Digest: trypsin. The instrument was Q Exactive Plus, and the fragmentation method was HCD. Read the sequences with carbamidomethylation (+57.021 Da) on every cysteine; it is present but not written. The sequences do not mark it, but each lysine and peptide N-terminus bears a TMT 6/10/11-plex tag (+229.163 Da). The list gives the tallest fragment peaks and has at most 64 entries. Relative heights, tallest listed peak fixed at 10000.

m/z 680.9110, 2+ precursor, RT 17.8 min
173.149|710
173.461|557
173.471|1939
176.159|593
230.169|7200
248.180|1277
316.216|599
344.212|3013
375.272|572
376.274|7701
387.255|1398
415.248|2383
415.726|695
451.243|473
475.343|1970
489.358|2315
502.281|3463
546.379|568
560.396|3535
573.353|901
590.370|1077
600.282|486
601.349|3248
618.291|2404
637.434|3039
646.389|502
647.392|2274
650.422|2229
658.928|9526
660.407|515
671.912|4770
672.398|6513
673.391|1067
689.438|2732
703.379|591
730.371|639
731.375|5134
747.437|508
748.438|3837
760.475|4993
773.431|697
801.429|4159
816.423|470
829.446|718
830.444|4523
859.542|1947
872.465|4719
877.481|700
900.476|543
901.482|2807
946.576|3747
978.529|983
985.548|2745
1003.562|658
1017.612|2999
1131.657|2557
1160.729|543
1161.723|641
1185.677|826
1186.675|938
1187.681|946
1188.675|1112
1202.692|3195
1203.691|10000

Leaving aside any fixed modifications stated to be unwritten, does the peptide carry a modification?
No, nothing to report.

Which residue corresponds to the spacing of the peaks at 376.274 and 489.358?
The gap comes to 113.084. The residue that fits is leucine or isoleucine (L/I), residue mass 113.084.

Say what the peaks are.
mz,ion
230.17,tag ion
316.22,a1+
344.21,b1+
376.27,y1+
387.26,a2+
415.25,b2+
489.36,y2+
502.28,b3+
560.40,y3+
573.35,a4+
601.35,b4+
671.91,p-H2O++
689.44,y4+
760.48,y5+
773.43,a6+
801.43,b6+
859.54,y6+
872.47,b7+
946.58,y7+
985.55,b8+
1017.61,y8+

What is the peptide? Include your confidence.
NASVAEALK
Confidence: secure

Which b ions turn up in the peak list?
b1, b2, b3, b4, b6, b7 and b8.

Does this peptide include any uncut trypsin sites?
No missed sites.

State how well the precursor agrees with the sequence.
Referenced to the computed m/z of 680.9137, the error is -3.9 ppm.